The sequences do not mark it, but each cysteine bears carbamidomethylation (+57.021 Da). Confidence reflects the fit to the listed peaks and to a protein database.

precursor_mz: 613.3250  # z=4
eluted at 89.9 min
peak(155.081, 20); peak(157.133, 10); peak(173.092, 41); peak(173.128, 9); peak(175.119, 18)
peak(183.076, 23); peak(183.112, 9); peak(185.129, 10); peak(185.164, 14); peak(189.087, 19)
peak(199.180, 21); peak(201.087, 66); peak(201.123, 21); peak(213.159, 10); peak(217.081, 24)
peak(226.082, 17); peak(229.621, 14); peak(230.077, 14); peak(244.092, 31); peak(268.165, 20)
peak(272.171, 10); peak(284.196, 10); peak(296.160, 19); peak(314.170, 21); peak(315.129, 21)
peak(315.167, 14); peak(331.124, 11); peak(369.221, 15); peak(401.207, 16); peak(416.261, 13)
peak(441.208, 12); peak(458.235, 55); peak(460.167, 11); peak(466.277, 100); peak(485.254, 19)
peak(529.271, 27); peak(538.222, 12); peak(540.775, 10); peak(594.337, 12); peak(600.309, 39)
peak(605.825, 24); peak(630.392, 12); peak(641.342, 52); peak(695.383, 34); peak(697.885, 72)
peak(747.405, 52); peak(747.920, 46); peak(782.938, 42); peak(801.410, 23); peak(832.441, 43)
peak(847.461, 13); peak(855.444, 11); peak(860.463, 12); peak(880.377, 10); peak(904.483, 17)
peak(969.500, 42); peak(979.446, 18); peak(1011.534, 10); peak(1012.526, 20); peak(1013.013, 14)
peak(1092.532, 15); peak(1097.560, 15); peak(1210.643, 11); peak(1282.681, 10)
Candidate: EAILSENEAVLALQHHTQPPPR 99%
PTMs: none | Elemental formula: C107H172N32O34 | Theoretical neutral mass: 2449.2714 Da | Error: -0.2 ppm | Intensity explained: 67% | Backbone bonds with an ion: 18 of 21 | Organism: Ruegeria pomeroyi | Observed mass: 2449.271 Da | Stretches of unproven order: E1-A2, S5-E6, A9-V10
Fragment assignments:
- 157.133: int AI-CO
- 173.092: a2
- 173.128: int LS-CO
- 175.119: y1
- 183.076: b2-H2O
- 183.112: int LS-H2O
- 185.129: int AI
- 185.164: int VL-CO
- 189.087: int SE-CO
- 201.087: b2
- 201.123: int LS
- 213.159: int VL
- 217.081: int SE
- 226.082: int EN-H2O
- 244.092: int EN
- 272.171: y2
- 284.196: int AVL
- 296.160: b3-H2O
- 314.170: b3
- 315.129: int NEA
- 331.124: int SEN
- 369.221: y3
- 460.167: int SENE
- 466.277: y4
- 485.254: y8 2+
- 540.775: y9-NH3 2+
- 594.337: y5
- 605.825: y10 2+
- 641.342: y11 2+
- 695.383: y6
- 697.885: y12 2+
- 782.938: y14 2+
- 801.410: b15-NH3 2+
- 832.441: y7
- 847.461: y15 2+
- 904.483: y16 2+
- 969.500: y8
- 1012.526: y18 2+
- 1097.560: y9
- 1210.643: y10

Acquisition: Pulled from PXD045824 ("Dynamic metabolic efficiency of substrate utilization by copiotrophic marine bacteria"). The study's record names Alteromonas macleodii and Ruegeria pomeroyi DSS-3. Sample details: strain: DSS-3; material: cells; medium: acetate. Protease used: trypsin. Mass spectrometer: Orbitrap Fusion.